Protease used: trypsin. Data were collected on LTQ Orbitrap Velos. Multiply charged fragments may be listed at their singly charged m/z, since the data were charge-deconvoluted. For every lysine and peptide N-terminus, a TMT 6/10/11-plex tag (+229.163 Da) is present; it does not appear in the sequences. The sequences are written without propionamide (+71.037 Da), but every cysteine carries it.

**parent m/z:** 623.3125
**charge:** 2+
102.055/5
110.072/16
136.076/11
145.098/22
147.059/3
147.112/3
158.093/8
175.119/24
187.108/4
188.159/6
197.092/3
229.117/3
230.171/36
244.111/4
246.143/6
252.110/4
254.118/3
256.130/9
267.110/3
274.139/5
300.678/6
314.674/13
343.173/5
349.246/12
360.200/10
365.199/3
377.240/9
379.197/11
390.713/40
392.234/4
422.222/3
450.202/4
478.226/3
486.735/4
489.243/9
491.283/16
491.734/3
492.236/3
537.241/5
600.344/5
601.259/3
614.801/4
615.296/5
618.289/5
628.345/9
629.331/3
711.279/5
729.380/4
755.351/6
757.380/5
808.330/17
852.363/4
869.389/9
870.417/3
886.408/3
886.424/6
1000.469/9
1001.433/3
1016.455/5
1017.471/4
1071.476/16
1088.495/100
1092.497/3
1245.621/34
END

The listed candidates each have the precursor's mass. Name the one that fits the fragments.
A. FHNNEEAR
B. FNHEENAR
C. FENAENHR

B.

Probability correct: 99%
Explained peaks: {"230.171": "whole tag", "1245.621": "prec", "175.119": "y1", "491.283": "b2", "110.072": "imm(H)", "349.246": "a1", "379.197": "b4++", "360.200": "y3", "377.240": "b1", "869.389": "y7", "628.345": "b3", "489.243": "y4", "1000.469": "b6", "158.093": "y1-NH3", "755.351": "y6", "886.424": "b5", "757.380": "b4", "600.344": "a3", "102.055": "imm(E)", "618.289": "y5", "343.173": "y3-NH3", "614.801": "prec-NH3++", "852.363": "y7-NH3", "601.259": "y5-NH3", "492.236": "b6-H2O++ M+1", "491.734": "b6-H2O++"}